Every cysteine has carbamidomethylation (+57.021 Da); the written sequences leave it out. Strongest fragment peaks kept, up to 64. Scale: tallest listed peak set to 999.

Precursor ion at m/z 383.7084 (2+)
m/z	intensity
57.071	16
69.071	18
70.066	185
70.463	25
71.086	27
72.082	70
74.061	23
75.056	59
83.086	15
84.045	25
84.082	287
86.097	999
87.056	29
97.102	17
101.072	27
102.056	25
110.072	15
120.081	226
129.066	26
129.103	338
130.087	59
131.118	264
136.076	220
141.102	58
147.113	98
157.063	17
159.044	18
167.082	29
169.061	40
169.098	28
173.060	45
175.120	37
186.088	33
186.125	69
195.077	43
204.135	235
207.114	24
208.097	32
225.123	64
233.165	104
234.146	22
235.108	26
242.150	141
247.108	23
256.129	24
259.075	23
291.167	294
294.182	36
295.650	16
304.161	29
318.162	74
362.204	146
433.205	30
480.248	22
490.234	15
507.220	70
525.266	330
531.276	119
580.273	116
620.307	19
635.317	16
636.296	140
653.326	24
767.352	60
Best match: LGAYQSK
Estimated probability: 95%
Could also be: none
PTMs: none
Molecular formula: C34H55N9O11
Calculated monoisotopic mass: 765.4021 Da
Precursor error: +0.2 ppm
Precursor neutral mass: 765.402 Da
Specificity: one end was not made by the enzyme
Peak labels: 86.097 imm(L/I), 129.103 y1-H2O, 525.266 y4, 84.082 imm(K-NH3), 136.076 imm(Y), 362.204 y3, 242.150 b3, 636.296 y6-NH3, 147.113 y1, 318.162 y6-H2O++, 130.087 y1-NH3, 101.072 imm(Q), 84.045 imm(Q-NH3), 653.326 y6, 234.146 y2, 620.307 b6, 635.317 y6-H2O

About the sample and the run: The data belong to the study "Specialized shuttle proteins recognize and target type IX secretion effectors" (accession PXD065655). Sampled organism(s): Flavobacterium johnsoniae. Sample conditions: strain: CJ1827 (streptomycin-resistant derivative of ATCC 17061); material: cell lysate; medium: Casitone Yeast Extract (CYE); extract: anti-GFP co-immunoprecipitation after DSSO cross-linking. For digestion, trypsin was used. Instrument: Q Exactive Plus. These are deconvoluted peaks, so an ion of higher charge, the precursor included, can appear at its 1+ m/z.